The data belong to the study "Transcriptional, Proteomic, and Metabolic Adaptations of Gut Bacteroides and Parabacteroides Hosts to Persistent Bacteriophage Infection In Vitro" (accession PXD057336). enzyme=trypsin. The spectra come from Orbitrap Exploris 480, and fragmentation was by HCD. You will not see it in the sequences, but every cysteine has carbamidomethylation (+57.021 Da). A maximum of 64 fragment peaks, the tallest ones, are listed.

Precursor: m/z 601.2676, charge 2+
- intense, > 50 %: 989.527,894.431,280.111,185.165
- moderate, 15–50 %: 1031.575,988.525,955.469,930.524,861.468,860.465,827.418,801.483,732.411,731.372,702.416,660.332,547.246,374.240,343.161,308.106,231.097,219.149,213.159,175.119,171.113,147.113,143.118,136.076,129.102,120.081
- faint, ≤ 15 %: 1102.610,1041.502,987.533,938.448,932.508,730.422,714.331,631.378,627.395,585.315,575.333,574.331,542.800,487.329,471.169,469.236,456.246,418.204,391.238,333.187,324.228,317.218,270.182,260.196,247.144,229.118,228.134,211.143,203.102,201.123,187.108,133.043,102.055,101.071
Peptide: CFYALEQDR
Match confidence: 0.99
PTMs: only the fixed ones; Calculated mass: 1200.5234 Da; Precursor error: -2.3 ppm; Matched intensity: 29%; Precursor neutral mass: 1200.521 Da; Order taken from the database: Q7-D8
Matched peaks: 175.119 -> y1, 418.204 -> y3, 547.246 -> y4, 660.332 -> y5, 731.372 -> y6, 894.431 -> y7, 1041.502 -> y8, 308.106 -> b2, 471.169 -> b3, 133.043 -> a1, 280.111 -> a2, 101.071 -> Imm-Q, 102.055 -> Imm-E, 120.081 -> Imm-F, 136.076 -> Imm-Y
Likely co-fragmented peptide: VATEVANSIGLK [z=2] - 147.113 -> y1, 171.113 -> b2, 260.196 -> y2, 317.218 -> y3, 631.378 -> y6, 702.416 -> y7, 801.483 -> y8, 930.524 -> y9, 1031.575 -> y10, 1102.610 -> y11